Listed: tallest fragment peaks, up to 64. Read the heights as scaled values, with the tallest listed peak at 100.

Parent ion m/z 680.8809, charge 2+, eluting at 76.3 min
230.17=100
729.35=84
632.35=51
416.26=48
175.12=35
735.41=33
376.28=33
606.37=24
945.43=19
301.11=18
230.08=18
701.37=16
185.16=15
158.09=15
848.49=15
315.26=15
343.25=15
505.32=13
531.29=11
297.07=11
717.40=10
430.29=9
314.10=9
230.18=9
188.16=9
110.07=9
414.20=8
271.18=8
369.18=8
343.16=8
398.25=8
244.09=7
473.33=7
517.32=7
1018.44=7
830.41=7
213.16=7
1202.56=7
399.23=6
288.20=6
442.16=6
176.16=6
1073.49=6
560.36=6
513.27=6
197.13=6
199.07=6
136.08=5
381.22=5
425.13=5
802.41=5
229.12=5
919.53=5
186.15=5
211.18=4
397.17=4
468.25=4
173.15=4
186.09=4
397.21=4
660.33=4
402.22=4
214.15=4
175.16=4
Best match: VLDNAIETEK[+229.1629]
Match probability: 99%
Molecular formula: C56[13C]4H102N13[15N]O21
Mass error: +1.8 ppm
Explained intensity: 30%
Bond coverage: 7 of 9
Observed mass: 1359.747 Da
Order not fixed by the main ion series: V1-L2, D3-N4
Matched peaks:
230.17=100 = whole tag
729.35=84 = ?
632.35=51 = ?
416.26=48 = ?
175.12=35 = ?
735.41=33 = y(4)
376.28=33 = y(1)
606.37=24 = y(3)
945.43=19 = ?
301.11=18 = ?
230.08=18 = ?
701.37=16 = ?
185.16=15 = a(2)
158.09=15 = ?
848.49=15 = y(5)
315.26=15 = ?
343.25=15 = ?
505.32=13 = y(2)
531.29=11 = ?
297.07=11 = ?
717.40=10 = y(4)-H2O
430.29=9 = ?
314.10=9 = ?
230.18=9 = ?
188.16=9 = ?
110.07=9 = ?
414.20=8 = ?
271.18=8 = ?
369.18=8 = ?
343.16=8 = ?
398.25=8 = ?
244.09=7 = ?
473.33=7 = ?
517.32=7 = ?
1018.44=7 = ?
830.41=7 = ?
213.16=7 = b(2)
1202.56=7 = ?
399.23=6 = ?
288.20=6 = ?
442.16=6 = ?
176.16=6 = ?
1073.49=6 = ?
560.36=6 = ?
513.27=6 = b(5)
197.13=6 = ?
199.07=6 = ?
136.08=5 = ?
381.22=5 = ?
425.13=5 = ?
802.41=5 = ?
229.12=5 = ?
919.53=5 = y(6)
186.15=5 = ?
211.18=4 = ?
397.17=4 = ?
468.25=4 = ?
173.15=4 = ?
186.09=4 = ?
397.21=4 = ?
660.33=4 = ?
402.22=4 = ?
214.15=4 = ?
175.16=4 = ?

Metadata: Species of origin: Sus scrofa domesticus. Experimental condition: material: lung tissue; tmt mix: control and hydrogen sulfide inhalation lung samples; fraction: fraction 4. Digestion was done with trypsin. Recorded with HCD fragmentation (instrument: Orbitrap Fusion Lumos).